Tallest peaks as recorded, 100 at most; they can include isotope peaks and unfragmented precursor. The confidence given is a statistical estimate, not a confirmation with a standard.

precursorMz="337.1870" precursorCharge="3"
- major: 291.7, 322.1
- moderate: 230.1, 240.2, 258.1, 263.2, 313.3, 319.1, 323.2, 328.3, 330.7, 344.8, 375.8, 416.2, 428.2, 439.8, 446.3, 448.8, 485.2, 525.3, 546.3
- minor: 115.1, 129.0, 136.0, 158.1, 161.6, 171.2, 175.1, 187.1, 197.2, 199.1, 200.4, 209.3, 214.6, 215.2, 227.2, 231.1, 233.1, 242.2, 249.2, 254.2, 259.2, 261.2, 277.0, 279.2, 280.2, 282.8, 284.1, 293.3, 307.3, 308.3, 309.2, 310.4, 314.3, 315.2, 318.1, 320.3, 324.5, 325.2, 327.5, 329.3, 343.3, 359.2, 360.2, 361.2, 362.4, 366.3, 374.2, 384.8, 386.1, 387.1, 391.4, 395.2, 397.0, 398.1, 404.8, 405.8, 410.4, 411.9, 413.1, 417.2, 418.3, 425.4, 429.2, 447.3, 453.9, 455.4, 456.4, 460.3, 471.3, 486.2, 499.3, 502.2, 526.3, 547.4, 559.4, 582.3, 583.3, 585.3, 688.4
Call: LKGEPYFR (firm)
Mods: none; Precursor mass error: -0.1 ppm; Share of listed intensity explained: 51%; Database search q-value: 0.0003; Measured neutral mass: 1008.539 Da; Order taken from the database: G3-E4
Fragment annotation: 136.0 = imm(Y), 175.1 = y1, 242.2 = b2, 263.2 = b5++, 291.7 = y4++, 322.1 = y2, 344.8 = b6++, 375.8 = y6-H2O++, 384.8 = y6++, 428.2 = b4, 429.2 = b4 isotope, 439.8 = y7-H2O++, 448.8 = y7++, 485.2 = y3, 486.2 = y3 isotope, 525.3 = b5, 526.3 = b5 isotope, 582.3 = y4, 583.3 = y4 isotope

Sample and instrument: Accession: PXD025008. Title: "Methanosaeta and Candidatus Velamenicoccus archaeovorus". The sample: run type: fraction series; organism: Methanosaeta and Candidatus Velamenicoccus archaeovorus (enrichment culture); material: cells; medium: methanogenic medium with limonene as carbon source; extract: 10 000 S pellet (10kS cells); fraction: gel slice 10. Digestion of the proteins employed trypsin. MS instrument: LTQ Orbitrap Velos | fragmentation: CID. MS2 resolution: low (0.5 m/z tolerance).